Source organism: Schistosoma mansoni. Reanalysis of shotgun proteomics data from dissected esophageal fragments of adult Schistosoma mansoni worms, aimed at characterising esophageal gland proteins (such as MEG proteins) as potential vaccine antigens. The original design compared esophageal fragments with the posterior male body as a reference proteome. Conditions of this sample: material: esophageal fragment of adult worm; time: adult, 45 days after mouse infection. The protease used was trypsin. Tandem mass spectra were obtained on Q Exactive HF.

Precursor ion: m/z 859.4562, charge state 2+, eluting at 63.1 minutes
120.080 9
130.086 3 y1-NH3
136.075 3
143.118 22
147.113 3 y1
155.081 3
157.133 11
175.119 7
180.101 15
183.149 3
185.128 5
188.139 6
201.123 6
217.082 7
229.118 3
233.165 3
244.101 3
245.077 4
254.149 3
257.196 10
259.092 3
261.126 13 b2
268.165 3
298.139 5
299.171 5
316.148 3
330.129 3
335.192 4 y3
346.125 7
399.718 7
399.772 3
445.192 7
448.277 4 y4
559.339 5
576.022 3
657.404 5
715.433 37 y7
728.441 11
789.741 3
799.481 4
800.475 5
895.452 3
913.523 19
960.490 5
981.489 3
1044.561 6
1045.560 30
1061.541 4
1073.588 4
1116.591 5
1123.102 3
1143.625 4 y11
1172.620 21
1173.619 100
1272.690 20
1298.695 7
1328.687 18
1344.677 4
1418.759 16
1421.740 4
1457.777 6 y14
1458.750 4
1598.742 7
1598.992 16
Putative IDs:
1. IM[Oxidation]LNSADEIPGILTSK	0.90
Molecular formula: C74H128N18O26S | Theoretical neutral mass: 1716.8968 Da | Bonds covered: 6 of 15 | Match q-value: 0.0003 | Source protein: 26S proteasome subunit S9, putative (A0A3Q0KGQ2) | Organism: Schistosoma mansoni
Another precursor seems to contribute: VTDEVGAMNAAVAQALR (2+), giving y1 175.119, b2 201.123, b3 316.148, b4 445.192, y6 657.404, y7 728.441, y8 799.481, y9 913.523, y10 1044.561, y12 1172.620